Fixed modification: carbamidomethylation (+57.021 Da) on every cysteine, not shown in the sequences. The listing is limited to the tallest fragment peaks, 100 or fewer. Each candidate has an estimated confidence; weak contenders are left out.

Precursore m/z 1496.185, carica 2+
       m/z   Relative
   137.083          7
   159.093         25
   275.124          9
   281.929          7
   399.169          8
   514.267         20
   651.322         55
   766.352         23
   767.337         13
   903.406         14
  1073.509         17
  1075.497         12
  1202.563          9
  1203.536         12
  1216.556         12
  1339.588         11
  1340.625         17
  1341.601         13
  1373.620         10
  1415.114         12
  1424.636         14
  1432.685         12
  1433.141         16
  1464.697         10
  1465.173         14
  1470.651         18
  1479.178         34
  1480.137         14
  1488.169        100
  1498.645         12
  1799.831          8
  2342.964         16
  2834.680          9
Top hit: ETWQQGNTFTCSVLHEGLHN[Deamidated]HHTEK
Confidence: probable
Modifications: deamidation on N20 | Matched intensity: 31% | Cleavages seen: 7 of 24 | Residues the ladder does not order: E1-L14, G17-L18, H22-K25
Matched peaks:
- 159.09: immonium W
- 399.17: b3-18
- 514.27: y4
- 651.32: y5
- 766.35: y6
- 903.41: y7
- 1073.51: y9
- 1202.56: y10
- 1339.59: y11

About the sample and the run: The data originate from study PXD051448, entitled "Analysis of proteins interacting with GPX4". The sample analysed here came from Homo sapiens. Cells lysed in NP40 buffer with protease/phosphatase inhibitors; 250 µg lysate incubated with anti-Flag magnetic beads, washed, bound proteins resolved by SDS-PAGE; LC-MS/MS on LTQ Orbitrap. Protein digestion was performed with trypsin. Acquisition details: instrument LTQ Orbitrap, fragmentation HCD.